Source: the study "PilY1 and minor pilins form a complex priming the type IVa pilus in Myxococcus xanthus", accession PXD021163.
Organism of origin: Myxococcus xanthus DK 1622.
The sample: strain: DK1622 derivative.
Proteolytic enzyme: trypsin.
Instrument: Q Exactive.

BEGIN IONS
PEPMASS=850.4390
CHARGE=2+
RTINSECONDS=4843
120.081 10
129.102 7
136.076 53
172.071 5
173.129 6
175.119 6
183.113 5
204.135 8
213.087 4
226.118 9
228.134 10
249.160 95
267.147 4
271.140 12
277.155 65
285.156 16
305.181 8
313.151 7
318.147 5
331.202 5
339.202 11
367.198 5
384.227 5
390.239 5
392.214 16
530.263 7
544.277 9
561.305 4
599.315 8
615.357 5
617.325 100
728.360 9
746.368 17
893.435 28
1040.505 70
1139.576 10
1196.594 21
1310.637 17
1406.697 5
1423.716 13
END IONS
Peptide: YILNGVFFEPQSTGK
Confidence: 99%
Alternatives: nothing close
Mods: none
Molecular formula: C80H118N18O23
Calculated monoisotopic mass: 1698.8617 Da
Error: +1.0 ppm
Intensity explained: 91%
Bond coverage: 11 of 14
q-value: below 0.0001
Protein's organism: Myxococcus xanthus
Neutral mass: 1698.863 Da
Peak assignments:
120.081 → Imm-F
129.102 → y1-H2O
136.076 → Imm-Y
172.071 → internal NG
204.135 → y2
226.118 → internal PQ
228.134 → internal LN
249.160 → a2
271.140 → internal NGV
277.155 → b2
285.156 → internal LNG
305.181 → y3
313.151 → internal PQS
384.227 → internal LNGV
390.239 → b3
392.214 → y4
544.277 → b5-NH3
561.305 → b5
599.315 → y6-H2O
617.325 → y6
728.360 → y7-H2O
746.368 → y7
893.435 → y8
1040.505 → y9
1139.576 → y10
1196.594 → y11
1310.637 → y12
1406.697 → y13-NH3
1423.716 → y13